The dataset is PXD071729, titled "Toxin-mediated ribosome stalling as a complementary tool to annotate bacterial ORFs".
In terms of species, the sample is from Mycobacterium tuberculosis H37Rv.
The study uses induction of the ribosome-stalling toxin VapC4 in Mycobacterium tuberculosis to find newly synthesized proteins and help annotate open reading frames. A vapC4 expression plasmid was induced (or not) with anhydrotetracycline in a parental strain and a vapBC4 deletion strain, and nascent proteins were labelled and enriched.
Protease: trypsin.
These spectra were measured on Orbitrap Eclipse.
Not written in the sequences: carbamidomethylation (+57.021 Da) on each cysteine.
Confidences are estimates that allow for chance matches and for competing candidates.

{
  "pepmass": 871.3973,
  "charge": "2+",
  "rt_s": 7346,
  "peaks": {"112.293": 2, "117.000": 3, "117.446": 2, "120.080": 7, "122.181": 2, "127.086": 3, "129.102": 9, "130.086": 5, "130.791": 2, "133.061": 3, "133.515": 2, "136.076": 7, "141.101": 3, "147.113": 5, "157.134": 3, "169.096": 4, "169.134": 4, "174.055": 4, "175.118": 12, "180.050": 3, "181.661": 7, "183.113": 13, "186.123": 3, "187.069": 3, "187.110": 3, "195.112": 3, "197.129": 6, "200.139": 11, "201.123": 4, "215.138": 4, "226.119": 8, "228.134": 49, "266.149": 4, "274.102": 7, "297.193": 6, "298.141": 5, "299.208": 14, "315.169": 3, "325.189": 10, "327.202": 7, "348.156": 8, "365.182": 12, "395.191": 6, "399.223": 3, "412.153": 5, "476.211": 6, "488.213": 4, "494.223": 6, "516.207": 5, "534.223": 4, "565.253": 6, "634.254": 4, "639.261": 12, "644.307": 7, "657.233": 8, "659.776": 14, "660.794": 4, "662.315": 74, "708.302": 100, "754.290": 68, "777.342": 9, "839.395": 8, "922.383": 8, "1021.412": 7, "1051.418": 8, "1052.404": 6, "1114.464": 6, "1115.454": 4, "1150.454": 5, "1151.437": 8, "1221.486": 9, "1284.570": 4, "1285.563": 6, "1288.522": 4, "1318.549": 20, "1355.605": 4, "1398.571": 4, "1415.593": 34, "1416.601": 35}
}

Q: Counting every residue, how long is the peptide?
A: The peptide is 16 residues long.

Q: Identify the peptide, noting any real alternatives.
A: AGVVPPAEEDDPAEW(+31.99)K - very likely, 90%

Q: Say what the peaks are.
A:
ion	m/z
y1-H2O	129.102
y1-NH3	130.086
int(PA-CO)	141.101
y1	147.113
int(PA)	169.096
int(VP-CO)	169.134
int(PP)	195.112
int(VP)	197.129
a3	200.139
b3	228.134
int(PPA)	266.149
int(PAE)	298.141
a4	299.208
b4	327.202
y2-NH3	348.156
y2	365.182
int(PPAE)	395.191
y3-H2O	476.211
y3	494.223
int(PAEW(+31.99))	516.207
int(PPAEED)	639.261
y5-H2O	644.307
int(PAEEDD)	657.233
y11²⁺	659.776
y5	662.315
y12²⁺	708.302
y6	777.342
y8	1021.412
y9	1150.454
y10	1221.486
y11	1318.549
y12-NH3	1398.571
y12	1415.593
y12 iso1	1416.601